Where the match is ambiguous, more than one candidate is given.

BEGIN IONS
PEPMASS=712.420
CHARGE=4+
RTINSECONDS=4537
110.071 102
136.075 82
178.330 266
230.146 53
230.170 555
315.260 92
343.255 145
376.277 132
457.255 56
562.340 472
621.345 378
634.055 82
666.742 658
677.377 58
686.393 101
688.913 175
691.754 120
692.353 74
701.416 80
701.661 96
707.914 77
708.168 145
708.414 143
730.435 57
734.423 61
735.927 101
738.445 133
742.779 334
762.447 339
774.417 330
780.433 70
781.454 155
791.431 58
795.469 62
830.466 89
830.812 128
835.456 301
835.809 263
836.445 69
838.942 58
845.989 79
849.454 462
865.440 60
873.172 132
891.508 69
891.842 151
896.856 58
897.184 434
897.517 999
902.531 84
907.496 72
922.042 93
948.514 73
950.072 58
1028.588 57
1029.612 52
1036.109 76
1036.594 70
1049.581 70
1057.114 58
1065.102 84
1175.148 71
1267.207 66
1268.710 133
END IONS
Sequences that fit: {"(tmt)-LYDIDVAK(tmt)VNTLIRPDGEK(tmt)": "very strong, 99%"}
Elemental formula: C120[13C]12H219N28[15N]3O37 | Explained intensity: 55% | Cleavages seen: 14 of 18 | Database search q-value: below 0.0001 | Organism: Homo sapiens | Measured neutral mass: 2845.651 Da
Fragment assignments:
376.277: y1
562.340: y3
774.417: y5
686.393: y10²⁺
735.927: y11²⁺
950.072: y13²⁺
666.742: y14³⁺
1057.114: y15²⁺
742.779: y16³⁺
343.255: b1
621.345: b3
734.423: b4
849.454: b5
948.514: b6
688.913: b8²⁺
738.445: b9²⁺
795.469: b10²⁺
845.989: b11²⁺
902.531: b12²⁺
691.754: b14³⁺
762.447: b16³⁺
781.454: b17³⁺
457.255: y6-NH3²⁺
315.260: a1
707.914: prec-H2O⁴⁺
708.168: prec-NH3⁴⁺
136.075: imm(Y)
230.170: cleaved tag
708.414: prec-NH3⁴⁺ 13C

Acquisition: Source species: Homo sapiens. The sample: material: cultured cells. Proteolysis was carried out with trypsin. The fragmentation method was HCD, and the measurements were made on Orbitrap Fusion Lumos.